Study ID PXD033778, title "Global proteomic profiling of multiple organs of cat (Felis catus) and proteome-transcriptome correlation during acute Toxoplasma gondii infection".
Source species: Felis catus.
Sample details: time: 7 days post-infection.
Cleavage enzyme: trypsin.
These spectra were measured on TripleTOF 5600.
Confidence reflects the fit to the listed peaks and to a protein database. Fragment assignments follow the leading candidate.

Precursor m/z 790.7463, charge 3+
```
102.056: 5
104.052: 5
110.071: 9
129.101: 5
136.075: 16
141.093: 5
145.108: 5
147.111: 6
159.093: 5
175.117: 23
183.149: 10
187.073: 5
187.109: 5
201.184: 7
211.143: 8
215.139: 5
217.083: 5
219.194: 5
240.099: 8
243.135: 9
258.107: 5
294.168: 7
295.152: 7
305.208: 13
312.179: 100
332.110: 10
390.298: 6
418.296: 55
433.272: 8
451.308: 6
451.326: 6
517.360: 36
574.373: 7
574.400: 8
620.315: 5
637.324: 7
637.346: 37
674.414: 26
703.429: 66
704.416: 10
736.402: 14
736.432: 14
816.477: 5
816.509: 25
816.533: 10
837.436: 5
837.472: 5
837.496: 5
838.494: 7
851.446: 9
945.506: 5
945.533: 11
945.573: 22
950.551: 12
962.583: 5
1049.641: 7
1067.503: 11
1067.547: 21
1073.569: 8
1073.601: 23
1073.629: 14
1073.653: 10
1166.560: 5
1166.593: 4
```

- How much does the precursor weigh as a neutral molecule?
  Using (m/z − 1.00728) × 3, the mass is 2369.217 Da.

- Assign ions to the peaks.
  y1 175.117 | y2 312.179 | y5 637.346 | y6 736.402 | y7 851.446 | y9 1067.503 | y10 1166.593 | b1 418.296 | b2 517.360 | b4 703.429 | b5 816.509 | b6 945.573 | b7 1073.601 | y2-18 294.168 | y2-17 295.152 | y5-17 620.315 | a1 390.298 | internal PL-28 183.149 | internal GE 187.073 | internal VS 187.109 | internal PL 211.143 | internal EL-28 215.139 | internal SE 217.083 | internal EQ-18 240.099 | internal EL 243.135 | internal EQ 258.107 | internal SED 332.110 | imm E 102.056 | imm M 104.052 | imm H 110.071

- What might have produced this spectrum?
  (itraq8)-IVGELEQMVSEDVPLDHR
Probability: 99%
Not ruled out: nothing close

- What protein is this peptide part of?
  Vigilin (HDLBP, A0ABI7XHM9), residues 1120 to 1137.

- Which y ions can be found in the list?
  y1, y2, y5, y6, y7, y9 and y10.

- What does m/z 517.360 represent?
  m/z 517.360 is due to b2, that is, the first 2 residues (IV), charge 1+.

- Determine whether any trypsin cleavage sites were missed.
  No.